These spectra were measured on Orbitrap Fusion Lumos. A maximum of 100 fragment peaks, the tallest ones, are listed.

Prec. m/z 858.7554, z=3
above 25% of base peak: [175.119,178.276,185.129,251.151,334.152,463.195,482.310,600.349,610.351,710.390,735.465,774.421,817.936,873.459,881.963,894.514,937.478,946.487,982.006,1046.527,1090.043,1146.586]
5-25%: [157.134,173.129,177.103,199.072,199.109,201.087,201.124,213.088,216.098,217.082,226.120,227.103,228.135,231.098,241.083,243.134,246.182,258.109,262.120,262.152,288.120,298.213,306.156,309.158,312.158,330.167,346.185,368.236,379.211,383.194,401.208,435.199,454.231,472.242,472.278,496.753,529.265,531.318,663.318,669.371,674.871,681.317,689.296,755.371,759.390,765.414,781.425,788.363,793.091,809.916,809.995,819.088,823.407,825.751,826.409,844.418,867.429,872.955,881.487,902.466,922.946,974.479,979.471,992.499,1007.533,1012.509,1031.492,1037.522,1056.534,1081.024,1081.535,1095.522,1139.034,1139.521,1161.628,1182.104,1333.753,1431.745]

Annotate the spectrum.
y1 +R: 175.119
y4 +PPI: 482.310
y6 +PR: 735.465
y6^2: 368.236
y7 +S(+79.97): 902.466
y16^2: 823.407
y22^2: 1139.034
b2 +IA: 185.129
b3 +I: 298.213
y10-98^2: 531.318
y12-98^2: 610.351
y13-98^2: 674.871
y14-98^2: 710.390
y16-98^2: 774.421
y17-98^2: 817.936
y18-98^2: 881.963
y19-98^2: 946.487
y20-98^2: 982.006
y22-98^2: 1090.043
y23-98^2: 1146.586
y24-98^2: 1182.104
b22-98^2: 1046.527
a2: 157.134
int IS-28: 173.129
int SE-18: 199.072
int EA: 201.087
int IS: 201.124
int QS: 216.098
int SE: 217.082
int EQ: 258.109
int SEA: 288.120
int ISE-18: 312.158
int ISE: 330.167
int AISE: 401.208
y22^2 13C: 1139.521

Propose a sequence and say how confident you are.
IAISEAEQSGAAEGTASVS(+79.97)PRPPIR
Confidence: 0.95
Not ruled out: -

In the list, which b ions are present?
b2 and b3.

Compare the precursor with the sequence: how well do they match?
Using the theoretical m/z of 858.7568, one obtains an error of -1.7 ppm.

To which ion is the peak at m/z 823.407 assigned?
The peak at m/z 823.407 is y16^2: the last 16 residues (GAAEGTASVSPRPPIR), charge 2+.

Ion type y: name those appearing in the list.
y1, y4, y6, y7, y16 and y22.